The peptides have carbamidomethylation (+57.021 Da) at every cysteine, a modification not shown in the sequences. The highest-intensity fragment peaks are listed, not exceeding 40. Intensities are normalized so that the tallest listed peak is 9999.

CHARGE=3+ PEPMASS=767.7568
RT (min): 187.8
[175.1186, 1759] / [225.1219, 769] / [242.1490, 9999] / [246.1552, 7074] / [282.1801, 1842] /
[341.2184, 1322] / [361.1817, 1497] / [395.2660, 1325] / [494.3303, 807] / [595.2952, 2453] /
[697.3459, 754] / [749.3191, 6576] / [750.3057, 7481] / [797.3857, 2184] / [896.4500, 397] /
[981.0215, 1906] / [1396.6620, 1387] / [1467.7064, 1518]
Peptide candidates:
- IQVPALIVAGTQDVVTTPEHGR | very likely, 90%
Modifications: none
Molecular formula: C101H169N29O32
Calculated mass: 2300.2488 Da
Error: -0.1 ppm
Cleavages seen: 8 of 21
Neutral mass: 2300.249 Da
Explained peaks:
m/z 175.1186: y1
m/z 225.1219: b2-17
m/z 242.1490: b2
m/z 282.1801: internal-PAL
m/z 341.2184: b3
m/z 395.2660: internal-PALI
m/z 494.3303: internal-PALIV
m/z 595.2952: y5
m/z 797.3857: y7
m/z 896.4500: y8
m/z 981.0215: y19(2+)
m/z 1396.6620: y13
m/z 1467.7064: y14

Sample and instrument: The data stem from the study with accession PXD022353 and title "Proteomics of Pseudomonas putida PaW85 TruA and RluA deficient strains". This one is from Pseudomonas putida KT2440. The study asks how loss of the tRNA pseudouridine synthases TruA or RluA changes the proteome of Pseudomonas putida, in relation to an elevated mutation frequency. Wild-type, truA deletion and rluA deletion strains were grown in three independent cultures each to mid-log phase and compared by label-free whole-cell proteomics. Proteolysis: trypsin. What were the spectra measured on? LTQ Orbitrap XL.